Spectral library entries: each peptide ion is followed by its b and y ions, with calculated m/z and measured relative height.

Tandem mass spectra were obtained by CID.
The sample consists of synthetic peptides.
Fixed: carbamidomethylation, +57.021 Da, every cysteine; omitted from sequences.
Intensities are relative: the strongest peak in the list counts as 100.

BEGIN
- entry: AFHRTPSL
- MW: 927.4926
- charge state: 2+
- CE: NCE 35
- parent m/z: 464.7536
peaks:
(355.690 100) <b6++>
(355.701 100) <y6++>
(356.172 100) <b3>
(710.373 18) <b6>
(710.394 18) <y6>
(573.336 15) <y5>
(399.206 14) <b7++>
(429.235 13) <y7++>
(613.320 7) <b5>
(316.187 5) <y3>
(417.234 4) <y4>
(219.113 4) <b2>
(219.134 4) <y2>
(512.273 3) <b4>
(797.405 1) <b7>
(307.164 1) <b5++>
(256.640 1) <b4++>
(287.171 1) <y5++>
(132.102 1) <y1>
(857.463 1) <y7>
END

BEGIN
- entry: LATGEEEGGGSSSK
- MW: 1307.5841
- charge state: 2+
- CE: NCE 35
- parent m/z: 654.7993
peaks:
(562.739 100) <y12++>
(579.273 29) <y7>
(837.358 29) <y9>
(1124.470 23) <y12>
(1023.423 22) <y11>
(708.316 21) <y8>
(601.283 12) <b6>
(966.401 9) <y10>
(598.257 7) <y13++>
(522.252 7) <y6>
(472.240 6) <b5>
(730.325 6) <b7>
(408.209 5) <y4>
(465.230 5) <y5>
(286.176 4) <b3>
(321.177 3) <y3>
(787.347 3) <b8>
(1162.486 3) <b13>
(844.368 3) <b9>
(234.145 2) <y2>
(988.422 2) <b11>
(901.390 2) <b10>
(483.704 2) <y10++>
(1195.507 2) <y13>
(1075.454 2) <b12>
(512.215 1) <y11++>
(343.198 1) <b4>
(185.128 1) <b2>
(419.183 1) <y9++>
(290.140 1) <y7++>
END

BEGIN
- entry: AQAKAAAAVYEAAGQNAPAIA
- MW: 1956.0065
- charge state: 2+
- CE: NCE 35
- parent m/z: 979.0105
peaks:
(934.487 100) <b20++>
(1586.792 86) <b17>
(782.452 80) <b9>
(1175.569 71) <y12>
(1216.632 62) <b13>
(793.900 49) <b17++>
(371.229 45) <y4>
(1074.558 42) <b11>
(1145.595 39) <b12>
(877.945 34) <b19++>
(945.515 31) <b10>
(883.463 25) <y10>
(741.389 25) <y8>
(683.383 24) <b8>
(1401.712 22) <b15>
(812.426 20) <y9>
(1274.638 20) <y13>
(612.346 20) <b7>
(1515.755 16) <b16>
(1012.506 15) <y11>
(879.463 15) <y19++>
(442.266 14) <y5>
(541.309 13) <b6>
(684.367 12) <y7>
(1273.654 9) <b14>
(1345.675 9) <y14>
(556.309 8) <y6>
(842.426 8) <b18++>
(1416.712 8) <y15>
(758.381 6) <b16++>
(470.272 6) <b5>
(843.944 4) <y18++>
(1487.749 3) <y16>
(1558.786 3) <y17>
(399.235 2) <b4>
(701.360 2) <b15++>
(943.492 2) <y20++>
(1686.881 1) <y18>
(1757.918 1) <y19>
(1754.882 1) <b19>
(573.301 1) <b12++>
(637.330 1) <b14++>
(473.261 1) <b10++>
END

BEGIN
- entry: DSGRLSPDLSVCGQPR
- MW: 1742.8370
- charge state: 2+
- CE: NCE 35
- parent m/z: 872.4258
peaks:
(814.912 100) <y15++>
(916.467 44) <y8>
(828.385 34) <b8>
(1128.547 11) <y10>
(1215.579 10) <y11>
(713.358 8) <b7>
(803.383 5) <y7>
(1328.663 5) <y12>
(1472.680 4) <b14>
(617.282 3) <y5>
(616.305 2) <b6>
(716.351 2) <y6>
(416.189 2) <b4>
(941.469 2) <b9>
(1127.569 2) <b11>
(457.252 2) <y4>
(608.293 1) <y11++>
(1031.494 1) <y9>
(1344.621 1) <b13>
(529.273 1) <b5>
(1028.501 1) <b10>
(1287.600 1) <b12>
(644.304 1) <b12++>
(272.172 1) <y2>
(1569.733 1) <b15>
(564.777 1) <y10++>
(514.754 1) <b10++>
(400.230 1) <y3>
(785.370 1) <b15++>
(672.814 1) <b13++>
(736.844 1) <b14++>
(260.088 1) <b3>
(516.251 1) <y9++>
(471.238 1) <b9++>
(1484.764 1) <y13>
END

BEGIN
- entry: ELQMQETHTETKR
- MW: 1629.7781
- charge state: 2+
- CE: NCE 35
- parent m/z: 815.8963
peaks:
(872.458 100) <y7>
(771.411 93) <y6>
(1001.501 87) <y8>
(634.352 65) <y5>
(630.804 63) <y10++>
(1129.560 57) <y9>
(751.375 45) <y12++>
(1260.600 44) <y10>
(1456.674 42) <b12>
(404.262 35) <y3>
(997.441 32) <b8>
(533.304 29) <y4>
(759.334 28) <b6>
(1098.488 19) <b9>
(1227.531 19) <b10>
(371.193 18) <b3>
(694.833 16) <y11++>
(303.214 11) <y2>
(502.233 11) <b4>
(565.283 9) <y9++>
(728.840 6) <b12++>
(1388.659 6) <y11>
(1328.579 5) <b11>
(501.254 5) <y8++>
(860.382 4) <b7>
(499.224 3) <b8++>
(386.209 3) <y6++>
(614.269 2) <b10++>
(243.134 2) <b2>
(436.733 1) <y7++>
END

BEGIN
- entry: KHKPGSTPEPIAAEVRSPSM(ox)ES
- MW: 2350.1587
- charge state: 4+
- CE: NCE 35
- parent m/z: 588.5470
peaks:
(566.981 100) <b16+++>
(657.353 22) <b19+++>
(657.862 22) <b13++>
(622.343 19) <b12++>
(736.410 18) <b7>
(481.756 18) <b9++>
(481.925 18) <b14+++>
(653.245 17) <y6>
(722.383 14) <b14++>
(595.992 11) <b17+++>
(741.695 11) <y21+++>
(514.947 9) <b15+++>
(566.213 9) <y5>
(809.346 9) <y7>
(548.330 9) <b5>
(554.751 7) <y10++>
(438.910 7) <b13+++>
(530.283 6) <b10++>
(415.231 5) <b12+++>
(635.362 5) <b6>
(628.343 4) <b18+++>
(235.092 3) <y2>
(908.414 3) <y8>
(368.709 3) <b7++>
(469.160 3) <y4>
(454.711 3) <y8++>
(519.232 2) <y9++>
(382.128 2) <y3>
(771.917 2) <b15++>
(266.161 2) <b2>
(1037.457 2) <y9>
(759.859 2) <y14++>
(833.463 2) <b8>
(962.505 1) <b9>
(391.552 1) <b11+++>
(808.385 1) <y15++>
(696.009 1) <y20+++>
(405.177 1) <y7++>
(985.526 1) <b19++>
(491.309 1) <b4>
(417.235 1) <b8++>
(212.459 1) <b6+++>
(695.338 1) <y13++>
(1108.494 1) <y10>
(394.256 1) <b3>
(902.425 1) <y17++>
(183.448 1) <b5+++>
(858.909 1) <y16++>
(353.858 1) <b10+++>
(893.484 1) <b17++>
(321.507 1) <b9+++>
(1179.531 1) <y11>
(590.269 1) <y11++>
(979.462 1) <y19++>
(318.185 1) <b6++>
(1059.044 1) <b20++>
(1059.558 1) <b10>
(1112.039 1) <y21++>
(246.142 1) <b7+++>
(246.158 1) <b4++>
(1043.510 1) <y20++>
END

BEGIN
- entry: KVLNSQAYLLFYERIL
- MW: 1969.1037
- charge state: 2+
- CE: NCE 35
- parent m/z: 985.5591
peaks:
(840.461 100) <y6>
(920.012 93) <b15++>
(693.393 76) <y5>
(953.545 70) <y7>
(863.470 61) <b14++>
(1229.693 60) <y9>
(1300.730 53) <y10>
(1066.630 52) <y8>
(1130.657 44) <b10>
(1277.725 32) <b11>
(1515.821 28) <y12>
(1629.864 25) <y13>
(1017.573 24) <b9>
(1428.789 23) <y11>
(904.489 23) <b8>
(1742.948 21) <y14>
(530.330 20) <y4>
(741.425 19) <b7>
(401.287 15) <y3>
(1440.789 10) <b12>
(1569.831 9) <b13>
(670.388 8) <b6>
(1842.016 6) <y15>
(542.330 5) <b5>
(341.255 4) <b3>
(455.298 3) <b4>
(615.350 2) <y9++>
(1725.932 2) <b14>
(758.414 2) <y12++>
(815.435 2) <y13++>
(785.419 1) <b13++>
(509.290 1) <b9++>
(639.366 1) <b11++>
END

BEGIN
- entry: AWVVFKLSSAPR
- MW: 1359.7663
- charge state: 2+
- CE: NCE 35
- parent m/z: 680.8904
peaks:
(905.520 100) <y8>
(630.357 85) <y6>
(517.273 65) <y5>
(758.452 56) <y7>
(1004.589 56) <y9>
(357.192 49) <b3>
(258.124 45) <b2>
(552.332 44) <y10++>
(844.508 29) <b7>
(603.329 21) <b5>
(430.241 21) <y4>
(502.798 19) <y9++>
(1103.657 18) <y10>
(645.372 17) <y11++>
(456.261 16) <b4>
(931.540 12) <b8>
(343.209 11) <y3>
(272.172 11) <y2>
(453.264 8) <y8++>
(1089.609 7) <b10>
(1018.572 4) <b9>
(731.424 3) <b6>
(545.308 3) <b10++>
(1186.662 2) <b11>
(466.274 1) <b8++>
(366.216 1) <b6++>
END

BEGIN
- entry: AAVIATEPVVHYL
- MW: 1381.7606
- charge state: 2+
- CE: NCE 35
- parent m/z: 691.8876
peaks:
(727.414 100) <y6>
(957.504 52) <y8>
(1028.541 41) <y9>
(656.361 40) <b7>
(656.369 40) <y12++>
(432.224 32) <y3>
(951.551 23) <b10>
(856.456 20) <y7>
(626.340 16) <b12++>
(426.271 16) <b5>
(355.234 11) <b4>
(527.319 11) <b6>
(1141.625 11) <y10>
(571.316 10) <y10++>
(242.150 8) <b3>
(620.850 7) <y11++>
(1088.610 6) <b11>
(531.293 6) <y4>
(295.165 4) <y2>
(630.361 3) <y5>
(852.483 3) <b9>
(544.809 2) <b11++>
(753.414 2) <b8>
(1251.673 1) <b12>
(1240.694 1) <y11>
(479.256 1) <y8++>
(364.211 1) <y6++>
END

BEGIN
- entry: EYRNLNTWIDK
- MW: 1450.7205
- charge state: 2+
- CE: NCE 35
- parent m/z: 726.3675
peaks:
(661.846 100) <y10++>
(662.351 100) <y5>
(1190.595 31) <b9>
(1305.622 26) <b10>
(1077.511 22) <b8>
(891.432 15) <b7>
(262.140 12) <y2>
(790.384 10) <b6>
(375.224 8) <y3>
(561.303 8) <y4>
(653.315 5) <b10++>
(676.341 5) <b5>
(776.394 5) <y6>
(1003.521 5) <y8>
(580.315 3) <y9++>
(449.214 3) <b3>
(563.257 2) <b4>
(889.478 2) <y7>
(539.259 1) <b8++>
(446.220 1) <b7++>
(1322.685 1) <y10>
(1159.622 1) <y9>
(595.801 1) <b9++>
(331.679 1) <y5++>
(338.674 1) <b5++>
(395.696 1) <b6++>
(293.113 1) <b2>
(445.243 1) <y7++>
END

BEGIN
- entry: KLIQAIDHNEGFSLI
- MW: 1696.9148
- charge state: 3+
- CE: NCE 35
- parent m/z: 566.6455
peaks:
(783.917 100) <b14++>
(727.375 80) <b13++>
(683.859 35) <b12++>
(517.293 15) <b9++>
(581.814 3) <b10++>
(667.450 1) <b6>
(516.243 1) <y9++>
(665.350 1) <y6>
(608.304 1) <y11++>
(572.785 1) <y10++>
(458.730 1) <y8++>
(1031.479 1) <y9>
(391.742 1) <b7++>
(919.536 1) <b8>
(916.452 1) <y8>
(1033.579 1) <b9>
(277.687 1) <b5++>
(1162.621 1) <b10>
(1215.600 1) <y11>
(1219.643 1) <b11>
(1144.563 1) <y10>
(1366.711 1) <b12>
(1343.659 1) <y12>
END

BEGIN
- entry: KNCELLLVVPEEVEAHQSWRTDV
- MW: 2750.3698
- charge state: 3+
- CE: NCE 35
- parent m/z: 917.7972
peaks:
(841.892 100) <y14++>
(891.426 72) <y15++>
(891.432 72) <y7>
(997.503 34) <y17++>
(1069.607 34) <b9>
(940.961 27) <y16++>
(1312.145 26) <y22++>
(970.539 25) <b8>
(763.373 25) <y6>
(1028.491 20) <y8>
(871.471 19) <b7>
(758.387 17) <b6>
(1682.777 15) <y14>
(1110.587 14) <y19++>
(1099.528 13) <y9>
(1054.045 12) <y18++>
(1228.571 11) <y10>
(676.341 10) <y5>
(490.262 7) <y4>
(664.323 7) <y11++>
(645.302 7) <b5>
(1038.525 6) <b18++>
(1255.123 6) <y21++>
(793.366 6) <y13++>
(1131.565 6) <b19++>
(728.844 6) <y12++>
(514.749 6) <y8++>
(1327.639 5) <y11>
(995.009 5) <b17++>
(862.450 5) <b15++>
(403.176 4) <b3>
(1317.653 4) <b22++>
(1166.660 4) <b10>
(550.268 4) <y9++>
(762.411 3) <b13++>
(1781.845 3) <y15>
(1295.703 3) <b11>
(1209.615 3) <b20++>
(532.218 3) <b4>
(485.773 2) <b8++>
(1175.108 2) <y20++>
(1424.745 2) <b12>
(1723.894 2) <b15>
(535.307 2) <b9++>
(1456.682 2) <y12>
(648.355 2) <b11++>
(1260.139 1) <b21++>
(1652.856 1) <b14>
(1585.724 1) <y13>
(1523.814 1) <b13>
(436.239 1) <b7++>
(382.190 1) <y6++>
(446.220 1) <y7++>
(334.161 1) <y3>
(1880.914 1) <y16>
(323.155 1) <b5++>
(1993.998 1) <y17>
(1860.952 1) <b16>
END

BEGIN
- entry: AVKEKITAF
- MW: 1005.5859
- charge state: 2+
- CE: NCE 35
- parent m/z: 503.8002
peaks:
(418.747 100) <y7++>
(708.393 32) <y6>
(836.488 29) <y7>
(421.261 23) <b8++>
(166.086 13) <y1>
(841.514 12) <b8>
(770.477 12) <b7>
(669.429 12) <b6>
(468.282 12) <y8++>
(579.350 10) <y5>
(428.250 8) <b4>
(237.123 8) <y2>
(171.113 6) <b2>
(556.345 5) <b5>
(338.171 4) <y3>
(385.742 3) <b7++>
(451.255 3) <y4>
(299.208 2) <b3>
(335.218 1) <b6++>
(354.700 1) <y6++>
(935.556 1) <y8>
(278.676 1) <b5++>
(290.179 1) <y5++>
END